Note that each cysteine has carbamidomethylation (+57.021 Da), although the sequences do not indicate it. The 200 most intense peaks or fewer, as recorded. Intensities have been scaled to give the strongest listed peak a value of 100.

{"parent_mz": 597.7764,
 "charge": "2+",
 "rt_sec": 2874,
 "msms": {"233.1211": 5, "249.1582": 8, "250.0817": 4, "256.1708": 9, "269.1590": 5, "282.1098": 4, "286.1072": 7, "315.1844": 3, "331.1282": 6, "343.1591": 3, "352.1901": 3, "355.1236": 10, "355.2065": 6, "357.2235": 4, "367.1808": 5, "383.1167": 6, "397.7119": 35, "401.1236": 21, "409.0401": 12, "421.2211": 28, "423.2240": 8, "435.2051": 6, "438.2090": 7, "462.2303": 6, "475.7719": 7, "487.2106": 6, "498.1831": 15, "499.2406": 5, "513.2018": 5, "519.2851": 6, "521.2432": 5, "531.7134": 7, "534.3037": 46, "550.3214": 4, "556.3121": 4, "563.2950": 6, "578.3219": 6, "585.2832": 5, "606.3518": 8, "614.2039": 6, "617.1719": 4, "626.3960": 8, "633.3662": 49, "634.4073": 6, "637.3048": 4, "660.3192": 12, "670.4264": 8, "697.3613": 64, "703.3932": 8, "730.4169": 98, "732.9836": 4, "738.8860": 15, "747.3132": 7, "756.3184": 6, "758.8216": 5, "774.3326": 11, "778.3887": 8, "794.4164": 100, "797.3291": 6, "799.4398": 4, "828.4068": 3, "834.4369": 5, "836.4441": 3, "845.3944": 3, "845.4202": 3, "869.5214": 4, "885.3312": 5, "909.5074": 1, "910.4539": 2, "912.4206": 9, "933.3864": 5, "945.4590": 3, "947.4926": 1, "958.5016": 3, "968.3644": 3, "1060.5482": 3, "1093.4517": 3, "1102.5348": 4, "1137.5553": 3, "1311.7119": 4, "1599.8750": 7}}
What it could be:
1. [Gln->pyro-Glu]-QSSDPYIM[Oxidation]VR	0.99
Molecular formula: C51H79N13O18S
Matched intensity: 58%
Bonds covered: 5 of 9
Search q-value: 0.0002
Observed mass: 1193.538 Da
Order taken from the database: Q1-S3, M8-R10
Fragment assignments:
286.1072 → b3
357.2235 → y3-64
383.1167 → b4-18
397.7119 → y6^2
401.1236 → b4
421.2211 → y3
498.1831 → b5
521.2432 → internal-PYIM[Oxidation]
534.3037 → y4
633.3662 → y5-64
697.3613 → y5
730.4169 → y6-64
756.3184 → b7-18
774.3326 → b7
794.4164 → y6

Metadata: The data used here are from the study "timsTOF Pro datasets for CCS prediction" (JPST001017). Sample: Escherichia coli. Experimental condition: run type: fraction series; extract: tryptic digest, SCX StageTip fractionation; fraction: SCX fraction 2. Proteins were subjected to digestion with trypsin. Spectra from timsTOF Pro.